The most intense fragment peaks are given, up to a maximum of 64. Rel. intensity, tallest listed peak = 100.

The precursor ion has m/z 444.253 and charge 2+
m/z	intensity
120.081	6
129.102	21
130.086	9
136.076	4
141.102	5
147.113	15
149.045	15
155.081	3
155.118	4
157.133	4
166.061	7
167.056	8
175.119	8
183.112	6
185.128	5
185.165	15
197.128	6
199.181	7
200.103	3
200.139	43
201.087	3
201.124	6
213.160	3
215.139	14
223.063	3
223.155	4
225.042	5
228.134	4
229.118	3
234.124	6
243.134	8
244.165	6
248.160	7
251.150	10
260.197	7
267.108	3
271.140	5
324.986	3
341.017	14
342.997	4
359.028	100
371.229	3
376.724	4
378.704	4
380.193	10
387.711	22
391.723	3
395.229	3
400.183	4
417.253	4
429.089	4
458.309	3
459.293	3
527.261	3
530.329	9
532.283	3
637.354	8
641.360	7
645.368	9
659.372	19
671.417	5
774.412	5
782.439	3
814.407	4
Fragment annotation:
147.11,y(1)
248.16,y(2)
395.23,y(3)
637.35,y(5)
774.41,y(6)
387.71,y(6)++
251.15,b(2)
380.19,b(3)
129.10,y(1)-H2O
130.09,y(1)-NH3
378.70,y(6)-H2O++
223.16,a(2)
120.08,imm F
Peptide: LHEIFTK
ID confidence: 99%
Not ruled out: none in contention
Mods: none; Chemical formula: C42H66N10O11; Calculated monoisotopic mass: 886.4913 Da; Explained intensity: 22%; Cleavages seen: 6 of 6; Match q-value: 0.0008; Residues the ladder does not order: none

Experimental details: Sample conditions: organism: human gut microbiota; material: fecal microbes (stool). Proteins were proteolysed with trypsin. Fragmentation: HCD; instrument: Orbitrap Fusion.